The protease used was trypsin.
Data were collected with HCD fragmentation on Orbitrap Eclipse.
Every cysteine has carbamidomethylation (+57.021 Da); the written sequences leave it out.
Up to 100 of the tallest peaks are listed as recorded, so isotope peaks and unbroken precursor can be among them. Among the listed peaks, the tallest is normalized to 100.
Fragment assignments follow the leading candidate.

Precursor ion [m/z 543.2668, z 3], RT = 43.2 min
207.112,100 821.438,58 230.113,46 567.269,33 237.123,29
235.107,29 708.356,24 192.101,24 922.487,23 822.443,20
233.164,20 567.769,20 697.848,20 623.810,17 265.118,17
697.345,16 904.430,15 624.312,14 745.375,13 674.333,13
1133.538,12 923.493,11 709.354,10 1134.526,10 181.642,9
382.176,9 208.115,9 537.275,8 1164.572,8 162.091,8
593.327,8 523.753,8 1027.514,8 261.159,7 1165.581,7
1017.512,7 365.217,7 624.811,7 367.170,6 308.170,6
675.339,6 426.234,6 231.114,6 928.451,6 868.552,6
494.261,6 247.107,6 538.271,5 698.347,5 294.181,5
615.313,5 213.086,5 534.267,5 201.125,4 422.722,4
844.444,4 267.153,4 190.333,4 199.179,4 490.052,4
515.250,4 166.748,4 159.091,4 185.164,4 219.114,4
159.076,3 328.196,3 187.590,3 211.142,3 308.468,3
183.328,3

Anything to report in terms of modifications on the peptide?
No, none.

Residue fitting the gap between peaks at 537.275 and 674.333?
The difference is 137.058, which corresponds to histidine (H), residue mass 137.059.

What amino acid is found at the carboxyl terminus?
Asparagine, i.e. N.

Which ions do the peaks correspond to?
m/z 230.113: y2
m/z 367.170: y3
m/z 537.275: y5
m/z 674.333: y6
m/z 745.375: y7
m/z 844.444: y8
m/z 422.722: y8^2
m/z 523.753: y10^2
m/z 1133.538: y11
m/z 567.269: y11^2
m/z 623.810: y12^2
m/z 697.345: y13^2
m/z 235.107: b2
m/z 382.176: b3
m/z 213.086: y2-17
m/z 207.112: a2
m/z 201.125: internal LS
m/z 233.164: internal FL-28
m/z 261.159: internal FL
m/z 308.170: internal VAH
m/z 208.115: a2 M+1
m/z 231.114: y2 M+1
m/z 567.769: y11^2 M+1
m/z 624.312: y12^2 M+1
m/z 624.811: y12^2 M+2
m/z 675.339: y6 M+1
m/z 697.848: y13^2 M+1
m/z 698.347: y13^2 M+2

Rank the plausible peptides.
SFFLSSDVAHAVHPN [0.99]

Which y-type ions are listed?
y2, y3, y5, y6, y7, y8, y10, y11, y12 and y13.

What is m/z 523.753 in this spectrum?
m/z 523.753, ion y10^2, the last 10 residues (SDVAHAVHPN), charge 2+.

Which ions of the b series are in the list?
b2 and b3.